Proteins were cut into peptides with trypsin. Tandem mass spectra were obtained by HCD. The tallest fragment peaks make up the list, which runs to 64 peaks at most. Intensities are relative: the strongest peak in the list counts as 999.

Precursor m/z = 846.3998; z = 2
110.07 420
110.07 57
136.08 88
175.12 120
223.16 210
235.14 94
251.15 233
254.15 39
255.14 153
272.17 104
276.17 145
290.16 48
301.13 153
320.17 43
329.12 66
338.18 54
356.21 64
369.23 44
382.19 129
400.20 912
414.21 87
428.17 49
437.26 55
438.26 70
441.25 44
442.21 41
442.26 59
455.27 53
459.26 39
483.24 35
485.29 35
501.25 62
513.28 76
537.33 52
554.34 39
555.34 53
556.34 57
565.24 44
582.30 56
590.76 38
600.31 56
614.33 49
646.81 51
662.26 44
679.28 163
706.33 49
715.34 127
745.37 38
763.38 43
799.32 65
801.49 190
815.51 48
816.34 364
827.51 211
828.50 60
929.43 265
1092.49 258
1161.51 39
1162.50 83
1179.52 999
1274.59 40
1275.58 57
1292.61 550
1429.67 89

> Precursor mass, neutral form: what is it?
From (m/z − 1.00728) × 2 we get 1690.785 Da.

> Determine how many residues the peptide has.
A total of 13 residues.

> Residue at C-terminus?
Residue: arginine (R).

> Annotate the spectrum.
* 175.12 = y1
* 276.17 = y2
* 565.24 = y4
* 679.28 = y5
* 816.34 = y6
* 929.43 = y7
* 1092.49 = y8
* 1179.52 = y9
* 1292.61 = y10
* 646.81 = y10^2
* 1429.67 = y11
* 715.34 = y11^2
* 400.20 = b3
* 513.28 = b4
* 600.31 = b5
* 763.38 = b6
* 662.26 = y5-NH3
* 799.32 = y6-NH3
* 1161.51 = y9-H2O
* 1162.50 = y9-NH3
* 1274.59 = y10-H2O
* 1275.58 = y10-NH3
* 706.33 = y11-H2O^2
* 582.30 = b5-H2O
* 745.37 = b6-H2O
* 235.14 = a2
* 485.29 = a4
* 223.16 = internal HL-CO
* 251.15 = internal HL
* 301.13 = internal YH
* 320.17 = internal HLS-H2O
* 338.18 = internal HLS
* 414.21 = internal YHL
* 501.25 = internal YHLS
* 110.07 = imm(H)
* 136.08 = imm(Y)

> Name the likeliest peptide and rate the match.
VYHLSYLHNC(cam)ETR (high)

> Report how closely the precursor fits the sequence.
The m/z should be 846.4016 in theory, so the error is -2.1 ppm.

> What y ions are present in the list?
y1, y2, y4, y5, y6, y7, y8, y9, y10 and y11.

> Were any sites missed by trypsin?
No missed cleavages.